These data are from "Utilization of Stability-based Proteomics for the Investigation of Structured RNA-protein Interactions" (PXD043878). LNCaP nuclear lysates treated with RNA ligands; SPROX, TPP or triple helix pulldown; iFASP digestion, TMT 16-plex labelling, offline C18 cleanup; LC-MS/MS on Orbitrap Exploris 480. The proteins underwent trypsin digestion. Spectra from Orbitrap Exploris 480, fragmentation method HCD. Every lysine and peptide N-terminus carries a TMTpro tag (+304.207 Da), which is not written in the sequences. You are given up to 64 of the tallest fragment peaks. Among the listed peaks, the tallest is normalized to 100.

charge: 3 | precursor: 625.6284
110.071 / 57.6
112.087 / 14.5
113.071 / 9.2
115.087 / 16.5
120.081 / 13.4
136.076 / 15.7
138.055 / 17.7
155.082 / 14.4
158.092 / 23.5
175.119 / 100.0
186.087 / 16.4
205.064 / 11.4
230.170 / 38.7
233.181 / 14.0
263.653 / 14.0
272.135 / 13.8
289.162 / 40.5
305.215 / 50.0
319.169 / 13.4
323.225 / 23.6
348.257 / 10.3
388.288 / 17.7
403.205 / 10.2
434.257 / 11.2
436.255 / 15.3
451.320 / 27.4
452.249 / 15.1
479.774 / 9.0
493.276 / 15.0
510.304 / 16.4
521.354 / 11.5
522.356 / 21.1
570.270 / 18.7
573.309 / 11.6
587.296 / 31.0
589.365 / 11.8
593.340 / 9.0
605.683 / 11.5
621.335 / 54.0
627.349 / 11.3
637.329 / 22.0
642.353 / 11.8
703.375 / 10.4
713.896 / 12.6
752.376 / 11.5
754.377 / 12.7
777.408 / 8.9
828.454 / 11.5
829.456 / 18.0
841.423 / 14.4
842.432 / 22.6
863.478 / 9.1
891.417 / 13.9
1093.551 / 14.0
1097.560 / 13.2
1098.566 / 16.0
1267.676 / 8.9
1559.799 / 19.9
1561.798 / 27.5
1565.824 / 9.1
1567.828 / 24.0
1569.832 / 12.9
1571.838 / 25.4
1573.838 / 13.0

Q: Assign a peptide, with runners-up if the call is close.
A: MGQMAM[Oxidation]GGAM[Oxidation]GINNR
Confidence: fairly high

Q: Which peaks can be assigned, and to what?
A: 112.087 [immonium R-NH3], 158.092 [y1-NH3+], 175.119 [y1+], 186.087 [int(GGA)], 272.135 [y2-NH3+], 289.162 [y2+], 305.215 [cleaved tag], 403.205 [y3+], 436.255 [b1+], 493.276 [b2+], 573.309 [y5+], 593.340 [a3+], 621.335 [b3+], 752.376 [b4+], 841.423 [y9-CH4SO+]

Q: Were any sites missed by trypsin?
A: No.

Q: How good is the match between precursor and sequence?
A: The calculated value is m/z 625.6270, and the resulting error is +2.2 ppm.

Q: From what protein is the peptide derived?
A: Non-POU domain-containing octamer-binding protein (NONO, Q15233), residues 384 to 398.